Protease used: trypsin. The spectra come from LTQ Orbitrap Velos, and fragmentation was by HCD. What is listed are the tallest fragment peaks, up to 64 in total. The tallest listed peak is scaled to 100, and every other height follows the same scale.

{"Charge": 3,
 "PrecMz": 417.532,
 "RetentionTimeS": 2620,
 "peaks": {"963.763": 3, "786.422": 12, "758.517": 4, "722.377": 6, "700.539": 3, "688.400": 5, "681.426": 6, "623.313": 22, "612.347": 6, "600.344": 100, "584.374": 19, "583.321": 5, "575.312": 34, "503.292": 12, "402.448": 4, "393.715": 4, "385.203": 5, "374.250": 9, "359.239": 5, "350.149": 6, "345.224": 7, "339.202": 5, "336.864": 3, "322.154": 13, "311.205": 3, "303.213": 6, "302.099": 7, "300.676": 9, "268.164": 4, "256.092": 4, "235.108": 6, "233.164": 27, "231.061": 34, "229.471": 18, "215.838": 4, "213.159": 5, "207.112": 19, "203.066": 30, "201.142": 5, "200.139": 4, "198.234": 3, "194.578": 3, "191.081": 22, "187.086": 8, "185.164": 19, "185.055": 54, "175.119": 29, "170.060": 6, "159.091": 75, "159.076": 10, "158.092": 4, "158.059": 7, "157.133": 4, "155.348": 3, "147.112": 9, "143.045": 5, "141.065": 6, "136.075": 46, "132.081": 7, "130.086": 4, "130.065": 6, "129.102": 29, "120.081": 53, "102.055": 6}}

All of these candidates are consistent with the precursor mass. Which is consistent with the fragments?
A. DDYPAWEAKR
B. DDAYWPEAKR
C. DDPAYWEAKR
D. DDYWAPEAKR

Answer: B
Ion matches (b and y): 5 for A, 10 for B, 5 for C and 7 for D.

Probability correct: 99%
Fragment assignments: imm. E 102.055, imm. Y 136.075, y1-NH3+ 158.092, imm. W 159.091, y1+ 175.119, internal-AK 200.139, a2+ 203.066, internal-AY-CO 207.112, b2+ 231.061, internal-AY 235.108, y5++ 300.676, b3+ 302.099, y2+ 303.213, internal-YW-CO 322.154, internal-YW 350.149, y3+ 374.250, y6-NH3++ 385.203, y6++ 393.715, y4+ 503.292, y5-NH3+ 583.321, y5+ 600.344, y6+ 786.422